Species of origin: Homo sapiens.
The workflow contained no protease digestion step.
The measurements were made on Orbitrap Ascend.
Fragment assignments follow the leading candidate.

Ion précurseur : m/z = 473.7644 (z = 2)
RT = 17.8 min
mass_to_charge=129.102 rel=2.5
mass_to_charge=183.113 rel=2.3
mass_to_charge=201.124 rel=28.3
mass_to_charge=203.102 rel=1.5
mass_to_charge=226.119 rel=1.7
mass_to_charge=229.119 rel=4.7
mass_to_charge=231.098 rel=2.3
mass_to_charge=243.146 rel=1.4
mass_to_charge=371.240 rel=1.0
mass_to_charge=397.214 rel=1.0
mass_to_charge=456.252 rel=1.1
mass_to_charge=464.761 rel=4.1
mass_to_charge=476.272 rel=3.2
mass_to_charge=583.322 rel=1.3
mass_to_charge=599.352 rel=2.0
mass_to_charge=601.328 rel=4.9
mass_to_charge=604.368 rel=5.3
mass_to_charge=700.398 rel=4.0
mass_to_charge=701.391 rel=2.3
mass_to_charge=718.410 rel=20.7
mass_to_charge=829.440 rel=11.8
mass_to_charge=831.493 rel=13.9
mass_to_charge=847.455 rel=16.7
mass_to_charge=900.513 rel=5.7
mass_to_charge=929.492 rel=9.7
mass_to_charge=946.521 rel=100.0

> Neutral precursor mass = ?
Neutral mass: 945.514 Da; formula: (m/z − 1.00728) × 2.

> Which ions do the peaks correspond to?
476.27 [y4], 604.37 [y5], 718.41 [y6], 831.49 [y7], 229.12 [b2], 599.35 [b5], 700.40 [b6], 829.44 [b7], 701.39 [y6-NH3], 201.12 [a2], 464.76 [precursor-H2O++], 946.52 [precursor], 371.24 [int(NKK)]

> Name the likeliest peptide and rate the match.
1. DLNKKTEV - very strong, 99%